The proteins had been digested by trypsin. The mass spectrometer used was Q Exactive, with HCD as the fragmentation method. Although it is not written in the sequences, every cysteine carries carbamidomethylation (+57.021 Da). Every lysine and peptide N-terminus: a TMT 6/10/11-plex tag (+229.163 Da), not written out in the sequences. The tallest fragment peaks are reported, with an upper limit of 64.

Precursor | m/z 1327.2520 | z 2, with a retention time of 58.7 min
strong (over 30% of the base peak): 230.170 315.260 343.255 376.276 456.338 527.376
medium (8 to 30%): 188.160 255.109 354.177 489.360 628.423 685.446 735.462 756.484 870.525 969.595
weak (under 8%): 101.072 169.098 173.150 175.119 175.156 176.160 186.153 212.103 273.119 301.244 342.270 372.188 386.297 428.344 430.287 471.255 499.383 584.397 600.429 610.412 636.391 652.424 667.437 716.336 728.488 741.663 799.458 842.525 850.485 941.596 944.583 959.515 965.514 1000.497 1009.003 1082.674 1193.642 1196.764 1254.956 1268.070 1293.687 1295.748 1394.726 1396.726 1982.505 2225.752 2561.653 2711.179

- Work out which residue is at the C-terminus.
  It is lysine (K).

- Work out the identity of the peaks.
  - 230.170: tag ion
- 343.255: b1
- 456.338: b2
- 376.276: y1
- 315.260: a1
- 527.376: b3
- 870.525: b7
- 969.595: b8
- 735.462: y4-64
- 628.423: b4
- 489.360: y2
- 756.484: b6
- 685.446: b5
- 850.485: y5-64
- 1082.674: b9
- 652.424: y3
- 428.344: a2
- 842.525: a7
- 499.383: a3
- 941.596: a8
- 799.458: y4
- 728.488: a6
- 667.437: b5-18
- 965.514: y6-64
- 610.412: b4-18
- 1293.687: y10-64
- 600.429: a4

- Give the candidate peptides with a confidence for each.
  - ILATGANVILTTGGIDDM[Oxidation]YLK: 99%

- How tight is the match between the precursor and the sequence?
  We calculate m/z 1327.2480, so the error is +3.0 ppm.

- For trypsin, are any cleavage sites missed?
  No missed cleavages.